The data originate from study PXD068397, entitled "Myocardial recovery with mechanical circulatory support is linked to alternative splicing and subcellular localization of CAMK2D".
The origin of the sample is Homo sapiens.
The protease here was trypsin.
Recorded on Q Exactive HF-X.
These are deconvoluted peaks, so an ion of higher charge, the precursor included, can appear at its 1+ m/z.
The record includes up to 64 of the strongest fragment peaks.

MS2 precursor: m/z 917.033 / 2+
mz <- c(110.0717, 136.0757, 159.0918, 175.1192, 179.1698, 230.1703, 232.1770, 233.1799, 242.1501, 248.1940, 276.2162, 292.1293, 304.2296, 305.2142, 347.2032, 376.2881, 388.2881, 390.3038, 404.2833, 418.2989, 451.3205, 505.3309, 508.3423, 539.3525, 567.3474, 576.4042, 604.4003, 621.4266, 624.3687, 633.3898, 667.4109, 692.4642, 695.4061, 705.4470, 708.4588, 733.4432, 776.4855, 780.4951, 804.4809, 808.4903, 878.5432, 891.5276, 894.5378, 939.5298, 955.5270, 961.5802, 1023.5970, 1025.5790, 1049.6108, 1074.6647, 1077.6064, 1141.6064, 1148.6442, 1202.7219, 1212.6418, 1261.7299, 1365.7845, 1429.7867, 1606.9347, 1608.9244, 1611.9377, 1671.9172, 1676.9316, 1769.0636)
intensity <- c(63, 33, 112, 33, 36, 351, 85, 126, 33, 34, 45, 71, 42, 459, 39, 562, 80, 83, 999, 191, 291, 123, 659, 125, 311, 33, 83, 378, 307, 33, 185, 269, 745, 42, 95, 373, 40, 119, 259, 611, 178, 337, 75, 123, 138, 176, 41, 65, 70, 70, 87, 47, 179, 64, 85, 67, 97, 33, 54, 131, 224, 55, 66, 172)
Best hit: (tmtpro)-VYGALM(ox)WALGK(tmtpro) (prob. 60%); alternatively (tmtpro)-VYGALMW(ox)ALGK(tmtpro) (prob. 15%)
Observed mass: 1832.051 Da
Annotation (top candidate):
m/z 136.0757: Imm-Y
m/z 159.0918: Imm-W
m/z 242.1501: internal GAL
m/z 292.1293: internal YGA
m/z 305.2142: intact tag
m/z 376.2881: a1
m/z 404.2833: b1
m/z 451.3205: y1
m/z 508.3423: y2
m/z 539.3525: a2
m/z 567.3474: b2
m/z 604.4003: y3-NH3
m/z 621.4266: y3
m/z 624.3687: b3
m/z 667.4109: a4
m/z 692.4642: y4
m/z 695.4061: b4
m/z 780.4951: a5
m/z 808.4903: b5
m/z 878.5432: y5
m/z 891.5276: b6-CH4SO
m/z 955.5270: b6
m/z 961.5802: y6-CH4SO
m/z 1025.5790: y6
m/z 1074.6647: y7-CH4SO
m/z 1077.6064: b7-CH4SO
m/z 1141.6064: b7
m/z 1148.6442: b8-CH4SO
m/z 1202.7219: y9-CH4SO
m/z 1212.6418: b8
m/z 1261.7299: b9-CH4SO
m/z 1365.7845: y10-CH4SO
m/z 1429.7867: y10